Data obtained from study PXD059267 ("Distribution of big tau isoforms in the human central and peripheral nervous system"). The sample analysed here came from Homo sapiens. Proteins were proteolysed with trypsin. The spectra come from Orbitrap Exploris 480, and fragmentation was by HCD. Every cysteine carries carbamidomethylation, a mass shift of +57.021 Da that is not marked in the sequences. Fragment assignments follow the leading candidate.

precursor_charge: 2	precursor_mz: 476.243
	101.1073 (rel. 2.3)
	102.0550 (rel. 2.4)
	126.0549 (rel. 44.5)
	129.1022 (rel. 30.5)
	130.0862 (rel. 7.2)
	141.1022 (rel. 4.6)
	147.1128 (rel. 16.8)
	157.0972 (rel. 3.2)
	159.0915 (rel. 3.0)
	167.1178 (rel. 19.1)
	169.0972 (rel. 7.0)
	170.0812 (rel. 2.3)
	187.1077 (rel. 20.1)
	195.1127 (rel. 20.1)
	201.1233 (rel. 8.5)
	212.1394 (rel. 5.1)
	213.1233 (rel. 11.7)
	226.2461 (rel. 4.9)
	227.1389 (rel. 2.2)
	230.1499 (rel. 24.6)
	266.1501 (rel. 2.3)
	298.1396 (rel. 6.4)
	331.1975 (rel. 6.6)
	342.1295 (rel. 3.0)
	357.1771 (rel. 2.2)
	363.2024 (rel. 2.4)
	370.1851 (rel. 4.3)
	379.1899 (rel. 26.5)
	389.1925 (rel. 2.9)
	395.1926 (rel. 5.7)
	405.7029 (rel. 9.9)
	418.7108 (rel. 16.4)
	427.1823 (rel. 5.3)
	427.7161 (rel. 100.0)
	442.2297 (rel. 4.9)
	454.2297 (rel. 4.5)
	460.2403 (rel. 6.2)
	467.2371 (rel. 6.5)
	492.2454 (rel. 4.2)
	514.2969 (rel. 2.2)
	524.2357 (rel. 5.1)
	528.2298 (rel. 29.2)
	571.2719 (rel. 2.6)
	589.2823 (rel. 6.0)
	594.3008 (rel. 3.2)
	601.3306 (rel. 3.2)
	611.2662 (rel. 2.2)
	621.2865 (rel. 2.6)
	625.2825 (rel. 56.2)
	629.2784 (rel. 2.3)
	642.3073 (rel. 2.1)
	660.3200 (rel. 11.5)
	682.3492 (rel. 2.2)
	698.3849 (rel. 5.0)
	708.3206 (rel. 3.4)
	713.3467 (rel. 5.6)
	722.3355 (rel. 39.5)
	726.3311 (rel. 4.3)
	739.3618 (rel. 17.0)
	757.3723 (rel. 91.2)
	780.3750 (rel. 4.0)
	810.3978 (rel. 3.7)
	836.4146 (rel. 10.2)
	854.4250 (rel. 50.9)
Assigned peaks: y1 +K = 147.1128, y3 +PS = 331.1975, y4 +E = 460.2403, y5 +E = 589.2823, b2 +AP = 169.0972, b3 +P = 266.1501, b4 +P = 363.2024, b5 +E = 492.2454, b6 +E = 621.2865, y1-H2O = 129.1022, y1-NH3 = 130.0862, y4-H2O = 442.2297, y5-H2O = 571.2719, a2 = 141.1022, precursor-H2O²⁺ = 467.2371, immonium K = 101.1073, immonium E = 102.0550
Putative peptide: APPPEEPSK
Certainty: 65%
Could also be: PAPPEEPSK (20%); none of these (15%)
The order of two neighbouring residues is in doubt.
Precursor neutral mass: 950.471 Da